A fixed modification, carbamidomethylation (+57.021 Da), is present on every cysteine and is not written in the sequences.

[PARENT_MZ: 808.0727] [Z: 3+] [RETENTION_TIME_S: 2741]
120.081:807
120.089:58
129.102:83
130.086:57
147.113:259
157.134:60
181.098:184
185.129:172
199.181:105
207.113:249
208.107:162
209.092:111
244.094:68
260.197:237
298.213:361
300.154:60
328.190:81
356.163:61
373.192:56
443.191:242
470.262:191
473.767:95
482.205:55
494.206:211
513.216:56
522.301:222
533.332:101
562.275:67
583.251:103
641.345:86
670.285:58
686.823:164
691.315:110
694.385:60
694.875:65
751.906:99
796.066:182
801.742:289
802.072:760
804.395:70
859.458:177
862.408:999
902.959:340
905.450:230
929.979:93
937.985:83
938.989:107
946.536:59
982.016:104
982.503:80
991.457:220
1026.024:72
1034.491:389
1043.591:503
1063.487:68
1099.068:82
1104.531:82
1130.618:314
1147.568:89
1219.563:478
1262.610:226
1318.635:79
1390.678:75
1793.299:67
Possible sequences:
1) QPFSSASSQN[Deamidated]GSLSPHYLSSVIK (confidence 65%)
2) QPFSSASSQNGSLSPHYLSSVIK at M+1 (confidence 20%)
Protein: Forkhead box protein N2 (FOXN2, P32314)
Location: 204-226
Observed mass: 2421.196 Da
Assigned peaks (top candidate):
ion	m/z
imm F	120.081
y1-H2O+	129.102
y1-NH3+	130.086
y1+	147.113
b2-H2O+	208.107
b2-NH3+	209.092
internal-QN[Deamidated]	244.094
y2+	260.197
b3-NH3+	356.163
b3+	373.192
b4-NH3+	443.191
y8++	473.767
y9++	522.301
y5+	533.332
y13++	694.385
y14++	751.906
prec-H2O+++	802.072
y16++	859.458
y17++	902.959
y18-NH3++	929.979
y8+	946.536
y9+	1043.591
y10+	1130.618
y22++	1147.568

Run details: The sample was obtained from Homo sapiens. Cleaved with trypsin. For these spectra the fragmentation method was HCD.